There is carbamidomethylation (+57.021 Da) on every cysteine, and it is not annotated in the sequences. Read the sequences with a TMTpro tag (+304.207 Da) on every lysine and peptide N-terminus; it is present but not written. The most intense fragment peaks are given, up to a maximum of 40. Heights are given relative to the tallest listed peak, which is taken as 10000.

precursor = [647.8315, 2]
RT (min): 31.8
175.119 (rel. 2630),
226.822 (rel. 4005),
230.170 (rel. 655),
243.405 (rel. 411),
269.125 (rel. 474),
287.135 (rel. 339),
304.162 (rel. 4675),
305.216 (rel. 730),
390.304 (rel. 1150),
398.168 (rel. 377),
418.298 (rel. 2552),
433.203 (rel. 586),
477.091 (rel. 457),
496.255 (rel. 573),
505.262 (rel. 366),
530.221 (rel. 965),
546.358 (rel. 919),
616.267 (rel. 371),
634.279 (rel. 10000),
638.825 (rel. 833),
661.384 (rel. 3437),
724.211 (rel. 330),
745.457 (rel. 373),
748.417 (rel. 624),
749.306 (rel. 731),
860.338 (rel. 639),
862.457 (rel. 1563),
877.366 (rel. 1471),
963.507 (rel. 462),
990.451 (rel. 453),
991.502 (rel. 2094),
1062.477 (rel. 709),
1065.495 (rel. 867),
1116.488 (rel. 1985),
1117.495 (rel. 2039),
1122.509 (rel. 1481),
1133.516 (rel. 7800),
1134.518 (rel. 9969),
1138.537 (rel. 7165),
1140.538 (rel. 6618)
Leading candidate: LQDSNEER, probability 99%
Mods: only the fixed ones
Molecular formula: C46[13C]7H88N14[15N]2O21
Theoretical neutral mass: 1293.6485 Da
Mass error: -0.1 ppm
Explained intensity: 44%
Cleavages seen: 7 of 7
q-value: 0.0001
Species: Bdellovibrio bacteriovorus
Measured neutral mass: 1293.648 Da
Identified fragments:
175.119 (rel. 2630) "y1",
226.822 (rel. 4005) "unknown",
230.170 (rel. 655) "unknown",
243.405 (rel. 411) "unknown",
269.125 (rel. 474) "unknown",
287.135 (rel. 339) "y2-17",
304.162 (rel. 4675) "y2",
305.216 (rel. 730) "cleaved tag",
390.304 (rel. 1150) "a1",
398.168 (rel. 377) "unknown",
418.298 (rel. 2552) "b1",
433.203 (rel. 586) "y3",
477.091 (rel. 457) "unknown",
496.255 (rel. 573) "unknown",
505.262 (rel. 366) "unknown",
530.221 (rel. 965) "y4-17",
546.358 (rel. 919) "b2",
616.267 (rel. 371) "y5-18",
634.279 (rel. 10000) "y5",
638.825 (rel. 833) "parent-18(2+)",
661.384 (rel. 3437) "b3",
724.211 (rel. 330) "unknown",
745.457 (rel. 373) "unknown",
748.417 (rel. 624) "b4",
749.306 (rel. 731) "y6",
860.338 (rel. 639) "y7-17",
862.457 (rel. 1563) "b5",
877.366 (rel. 1471) "y7",
963.507 (rel. 462) "a6",
990.451 (rel. 453) "unknown",
991.502 (rel. 2094) "b6",
1062.477 (rel. 709) "unknown",
1065.495 (rel. 867) "unknown",
1116.488 (rel. 1985) "unknown",
1117.495 (rel. 2039) "unknown",
1122.509 (rel. 1481) "unknown",
1133.516 (rel. 7800) "unknown",
1134.518 (rel. 9969) "unknown",
1138.537 (rel. 7165) "unknown",
1140.538 (rel. 6618) "unknown"

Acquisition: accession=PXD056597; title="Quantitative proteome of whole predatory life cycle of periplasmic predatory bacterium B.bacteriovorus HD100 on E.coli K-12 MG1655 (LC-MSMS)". organism=Bdellovibrio bacteriovorus HD100. Experimental condition: strain: HD100 and K-12 MG1655; material: cell pellet; genotype: wild type; medium: Ca/HEPES buffer. Cleavage enzyme: trypsin. Spectra were acquired on Orbitrap Fusion Lumos.